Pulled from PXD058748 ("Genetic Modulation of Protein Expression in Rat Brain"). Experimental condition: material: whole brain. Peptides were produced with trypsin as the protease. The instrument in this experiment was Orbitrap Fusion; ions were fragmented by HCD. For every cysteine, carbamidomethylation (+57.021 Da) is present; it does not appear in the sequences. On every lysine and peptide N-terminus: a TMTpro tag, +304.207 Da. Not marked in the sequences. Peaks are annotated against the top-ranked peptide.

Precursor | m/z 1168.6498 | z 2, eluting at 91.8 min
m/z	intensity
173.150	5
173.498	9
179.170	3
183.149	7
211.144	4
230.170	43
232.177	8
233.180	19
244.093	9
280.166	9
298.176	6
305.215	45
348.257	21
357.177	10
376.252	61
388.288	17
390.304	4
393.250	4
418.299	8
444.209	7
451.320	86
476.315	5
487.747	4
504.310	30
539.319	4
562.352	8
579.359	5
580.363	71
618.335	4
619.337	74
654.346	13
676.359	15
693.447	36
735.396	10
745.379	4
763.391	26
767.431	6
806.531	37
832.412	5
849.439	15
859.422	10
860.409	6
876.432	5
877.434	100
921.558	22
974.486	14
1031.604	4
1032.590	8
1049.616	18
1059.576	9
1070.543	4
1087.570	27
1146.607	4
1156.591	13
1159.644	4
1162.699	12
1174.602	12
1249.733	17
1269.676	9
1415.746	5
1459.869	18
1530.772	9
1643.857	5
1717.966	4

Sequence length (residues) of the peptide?
Peptide length = 16 residues.

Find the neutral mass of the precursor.
Computed: 2335.285 Da. Method: (m/z − 1.00728) × 2.

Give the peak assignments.
451.320 is y(1) +K | 580.363 is y(2) +E | 693.447 is y(3) +I | 806.531 is y(4) +L | 921.558 is y(5) +D | 1049.616 is y(6) +Q | 1162.699 is y(7) +L | 1249.733 is y(8) +S | 1459.869 is y(10) +PL | 1717.966 is y(13) +GSN | 376.252 is b(1) +A | 504.310 is b(2) +Q | 619.337 is b(3) +D | 676.359 is b(4) +G | 763.391 is b(5) +S | 877.434 is b(6) +N | 974.486 is b(7) +P | 1087.570 is b(8) +L | 1174.602 is b(9) +S | 1415.746 is b(11) +LQ | 1530.772 is b(12) +D | 1643.857 is b(13) +L | 562.352 is y(2)-H2O | 1031.604 is y(6)-H2O | 1032.590 is y(6)-NH3 | 745.379 is b(5)-H2O | 859.422 is b(6)-H2O | 860.409 is b(6)-NH3 | 1070.543 is b(8)-NH3 | 1156.591 is b(9)-H2O | 1269.676 is b(10)-H2O | 348.257 is a(1) | 476.315 is a(2) | 735.396 is a(5) | 849.439 is a(6) | 1059.576 is a(8) | 1146.607 is a(9) | 1159.644 is p-H2O²⁺ | 183.149 is int. PL-CO | 211.144 is int. PL | 244.093 is int. QD | 280.166 is int. PLS-H2O | 298.176 is int. PLS | 357.177 is int. LQD | 444.209 is int. SLQD | 539.319 is int. PLSLQ | 654.346 is int. PLSLQD | 305.215 is cleaved tag

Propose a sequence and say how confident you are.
{"AQDGSNPLSLQDLIEK": 0.99}

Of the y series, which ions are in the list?
y1, y2, y3, y4, y5, y6, y7, y8, y10 and y13.

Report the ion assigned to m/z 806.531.
Ion: y(4). m/z: 806.531. Corresponds to the last 4 residues (LIEK), charge 1+.